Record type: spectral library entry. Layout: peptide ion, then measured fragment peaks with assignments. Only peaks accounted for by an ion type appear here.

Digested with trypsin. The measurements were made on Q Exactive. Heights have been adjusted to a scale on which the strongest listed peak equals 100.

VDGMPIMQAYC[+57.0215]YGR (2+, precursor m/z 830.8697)
mass_to_charge = 104.054 | I = 11 | ann = imm. M
mass_to_charge = 175.118 | I = 11 | ann = y1
mass_to_charge = 215.102 | I = 14 | ann = b2
mass_to_charge = 272.125 | I = 100 | ann = b3
mass_to_charge = 718.300 | I = 10 | ann = y5
mass_to_charge = 789.335 | I = 18 | ann = y6
mass_to_charge = 917.381 | I = 17 | ann = y7
mass_to_charge = 1048.427 | I = 63 | ann = y8
mass_to_charge = 1258.579 | I = 72 | ann = y10
Estimated confidence: confident, 99%